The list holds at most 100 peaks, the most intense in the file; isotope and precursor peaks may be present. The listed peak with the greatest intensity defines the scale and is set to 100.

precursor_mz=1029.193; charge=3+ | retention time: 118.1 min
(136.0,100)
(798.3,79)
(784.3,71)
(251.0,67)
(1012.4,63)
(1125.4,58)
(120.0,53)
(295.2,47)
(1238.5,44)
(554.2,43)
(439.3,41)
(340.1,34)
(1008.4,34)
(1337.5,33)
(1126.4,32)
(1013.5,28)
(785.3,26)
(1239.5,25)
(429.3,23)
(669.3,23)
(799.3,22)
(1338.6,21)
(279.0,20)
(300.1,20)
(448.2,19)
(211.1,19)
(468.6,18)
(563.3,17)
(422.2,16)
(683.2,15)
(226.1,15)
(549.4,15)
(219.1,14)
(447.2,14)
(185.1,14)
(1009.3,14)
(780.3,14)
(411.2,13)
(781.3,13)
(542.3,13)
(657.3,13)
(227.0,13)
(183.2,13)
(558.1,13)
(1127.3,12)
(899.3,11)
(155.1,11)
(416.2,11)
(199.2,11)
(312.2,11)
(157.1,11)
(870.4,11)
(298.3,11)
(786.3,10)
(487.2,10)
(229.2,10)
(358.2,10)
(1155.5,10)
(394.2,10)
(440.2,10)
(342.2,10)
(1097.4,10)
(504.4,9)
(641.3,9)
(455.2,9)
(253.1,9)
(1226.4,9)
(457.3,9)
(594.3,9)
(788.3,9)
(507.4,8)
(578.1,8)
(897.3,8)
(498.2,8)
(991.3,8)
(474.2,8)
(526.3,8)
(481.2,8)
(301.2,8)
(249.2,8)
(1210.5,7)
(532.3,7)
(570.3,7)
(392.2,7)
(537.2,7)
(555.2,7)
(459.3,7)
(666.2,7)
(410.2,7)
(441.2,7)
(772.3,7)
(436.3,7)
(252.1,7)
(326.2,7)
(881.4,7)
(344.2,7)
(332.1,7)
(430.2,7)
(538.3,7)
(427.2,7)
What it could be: {"ILAAYHDPMLLVPGANVDEDPLFAIDYI": "strong"}
Calculated mass: 3084.5518 Da
Cleavages seen: 12 of 27
From protein: Uncharacterized protein (SPN3US_0165, G5DEQ8)
Position in protein: 268-295
Taxon: Salmonella phage
Interpreted peaks: Imm-F (120.0) | Imm-Y (136.0) | a2+ (199.2) | y2+ (295.2) | b3+ (298.3) | y3-H2O+ (392.2) | y3+ (410.2) | b5+ (532.3) | b10++ (563.3) | y5+ (594.3) | b6+ (669.3) | b7+ (784.3) | b7+ isotope (785.3) | b8+ (881.4) | b9+ (1012.4) | b9+ isotope (1013.5) | a10+ (1097.4) | b10+ (1125.4) | b10+ isotope (1126.4) | b11+ (1238.5) | b11+ isotope (1239.5) | b12+ (1337.5)

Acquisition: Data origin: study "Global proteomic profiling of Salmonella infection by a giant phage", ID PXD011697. Biological source: Salmonella phage SPN3US. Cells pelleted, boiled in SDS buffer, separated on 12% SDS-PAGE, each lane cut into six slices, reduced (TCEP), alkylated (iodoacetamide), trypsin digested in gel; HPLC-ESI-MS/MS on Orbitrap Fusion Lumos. Sample conditions: material: cells; medium: M9CA medium with glucose. The peptides come from proteins digested with trypsin. Mass spectrometer used: Orbitrap Fusion Lumos. MS2 resolution: low (0.5 m/z tolerance).